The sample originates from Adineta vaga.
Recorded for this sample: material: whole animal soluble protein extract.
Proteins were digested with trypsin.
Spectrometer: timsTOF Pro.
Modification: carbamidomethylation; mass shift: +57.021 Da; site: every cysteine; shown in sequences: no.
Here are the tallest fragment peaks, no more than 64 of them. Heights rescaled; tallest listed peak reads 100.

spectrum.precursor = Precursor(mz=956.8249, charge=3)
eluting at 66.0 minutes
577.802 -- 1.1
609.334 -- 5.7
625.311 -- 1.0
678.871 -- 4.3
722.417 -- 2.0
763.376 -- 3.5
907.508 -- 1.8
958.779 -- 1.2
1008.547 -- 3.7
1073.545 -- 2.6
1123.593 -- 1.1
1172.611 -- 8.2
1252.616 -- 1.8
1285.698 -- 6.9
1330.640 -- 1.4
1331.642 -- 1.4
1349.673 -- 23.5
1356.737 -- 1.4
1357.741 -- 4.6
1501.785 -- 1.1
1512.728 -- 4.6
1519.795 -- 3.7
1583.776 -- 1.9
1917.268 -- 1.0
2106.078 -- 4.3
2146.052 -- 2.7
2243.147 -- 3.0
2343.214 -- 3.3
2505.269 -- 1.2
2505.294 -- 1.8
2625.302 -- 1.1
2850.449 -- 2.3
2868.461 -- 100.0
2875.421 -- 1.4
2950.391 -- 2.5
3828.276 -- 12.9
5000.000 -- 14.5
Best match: YSIYVHPNVVIAYPDETGQLPEHVK, probability 99%
PTMs: none
Molecular formula: C133H198N32O39
Calculated monoisotopic mass: 2867.4494 Da
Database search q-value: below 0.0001
Observed mass: 2867.453 Da
Residues the ladder does not order: Y1-I3, Y4-V5, P7-V9, D15-E16, G18-Q19, P21-K25
Ion assignments: 577.80 -> b10-H2O++; 609.33 -> y5+; 678.87 -> b12++; 722.42 -> y6+; 763.38 -> b6+; 907.51 -> y8+; 1008.55 -> y9+; 1073.55 -> b9+; 1172.61 -> b10+; 1252.62 -> y11+; 1285.70 -> b11+; 1331.64 -> y12-H2O+; 1349.67 -> y12+; 1356.74 -> b12+; 1501.79 -> b13-H2O+; 1512.73 -> y13+; 1519.80 -> b13+; 1583.78 -> y14+; 2106.08 -> y19+; 2243.15 -> y20+; 2505.27 -> y22+; 2868.46 -> p+